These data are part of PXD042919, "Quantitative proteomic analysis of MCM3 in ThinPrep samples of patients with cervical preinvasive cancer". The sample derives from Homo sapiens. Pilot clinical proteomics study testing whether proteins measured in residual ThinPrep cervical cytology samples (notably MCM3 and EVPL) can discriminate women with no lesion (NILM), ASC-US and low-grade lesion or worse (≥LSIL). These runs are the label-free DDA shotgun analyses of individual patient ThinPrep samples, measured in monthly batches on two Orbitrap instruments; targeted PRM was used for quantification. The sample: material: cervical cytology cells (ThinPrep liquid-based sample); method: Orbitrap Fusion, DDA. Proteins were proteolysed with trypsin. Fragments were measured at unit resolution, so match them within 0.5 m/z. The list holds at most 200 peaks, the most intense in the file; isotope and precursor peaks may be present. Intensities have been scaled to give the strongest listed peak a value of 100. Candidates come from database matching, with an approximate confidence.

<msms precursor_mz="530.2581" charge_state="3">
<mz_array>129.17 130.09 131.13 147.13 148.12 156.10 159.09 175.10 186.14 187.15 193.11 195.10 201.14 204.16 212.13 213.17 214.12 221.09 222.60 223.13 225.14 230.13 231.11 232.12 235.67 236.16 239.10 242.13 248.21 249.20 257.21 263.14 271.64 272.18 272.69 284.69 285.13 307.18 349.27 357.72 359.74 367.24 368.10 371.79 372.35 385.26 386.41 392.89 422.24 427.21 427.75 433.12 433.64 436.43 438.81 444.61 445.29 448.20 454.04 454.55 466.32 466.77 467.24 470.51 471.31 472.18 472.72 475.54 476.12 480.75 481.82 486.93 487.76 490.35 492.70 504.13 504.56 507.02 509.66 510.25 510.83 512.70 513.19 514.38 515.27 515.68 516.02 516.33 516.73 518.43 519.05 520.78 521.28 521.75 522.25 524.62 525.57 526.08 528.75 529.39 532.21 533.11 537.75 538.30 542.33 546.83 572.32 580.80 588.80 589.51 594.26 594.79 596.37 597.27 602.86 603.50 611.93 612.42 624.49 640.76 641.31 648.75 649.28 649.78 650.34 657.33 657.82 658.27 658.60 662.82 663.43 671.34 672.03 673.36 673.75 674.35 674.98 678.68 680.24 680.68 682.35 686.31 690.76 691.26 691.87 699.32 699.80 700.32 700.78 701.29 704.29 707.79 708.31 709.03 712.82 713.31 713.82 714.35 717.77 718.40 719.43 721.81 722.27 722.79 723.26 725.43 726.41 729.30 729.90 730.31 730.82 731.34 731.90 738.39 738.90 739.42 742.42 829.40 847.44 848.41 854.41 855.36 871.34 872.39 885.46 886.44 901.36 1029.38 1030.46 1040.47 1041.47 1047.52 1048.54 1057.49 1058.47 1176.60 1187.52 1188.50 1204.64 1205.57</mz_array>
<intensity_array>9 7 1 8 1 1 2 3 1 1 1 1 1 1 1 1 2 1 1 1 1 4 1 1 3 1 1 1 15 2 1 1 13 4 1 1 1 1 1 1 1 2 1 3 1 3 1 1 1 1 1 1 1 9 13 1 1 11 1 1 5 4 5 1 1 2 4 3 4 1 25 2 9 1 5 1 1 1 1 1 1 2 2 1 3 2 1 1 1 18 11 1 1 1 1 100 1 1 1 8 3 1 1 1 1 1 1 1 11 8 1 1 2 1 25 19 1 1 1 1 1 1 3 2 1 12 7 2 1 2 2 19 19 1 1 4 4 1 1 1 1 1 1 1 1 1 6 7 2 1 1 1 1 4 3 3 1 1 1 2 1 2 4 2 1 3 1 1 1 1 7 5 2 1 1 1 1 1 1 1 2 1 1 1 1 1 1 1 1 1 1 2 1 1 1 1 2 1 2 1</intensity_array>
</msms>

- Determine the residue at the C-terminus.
  Lysine (K).

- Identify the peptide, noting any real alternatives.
  NRRDAEEWFHTK - 0.99

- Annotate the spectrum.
  m/z 129.17: y1-H2O+
m/z 147.13: y1+
m/z 159.09: Imm-W
m/z 230.13: y2-H2O+
m/z 248.21: y2+
m/z 271.64: b4++
m/z 367.24: y3-H2O+
m/z 368.10: y3-H2O+ isotope
m/z 371.79: b6++
m/z 385.26: y3+
m/z 386.41: y3+ isotope
m/z 436.43: b7++
m/z 448.20: b10+++
m/z 481.82: b11+++
m/z 596.37: b5-NH3+
m/z 597.27: b5-NH3+ isotope
m/z 602.86: b9++
m/z 671.34: b10++
m/z 700.32: y5-H2O+
m/z 721.81: b11++

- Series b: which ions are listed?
  b4, b6, b7, b9, b10 and b11.

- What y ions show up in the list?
  y1, y2 and y3.

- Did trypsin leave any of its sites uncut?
  After R2 and R3; 2 in total.

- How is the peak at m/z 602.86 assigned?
  m/z 602.86: b9++, the first 9 residues (NRRDAEEWF), charge 2+.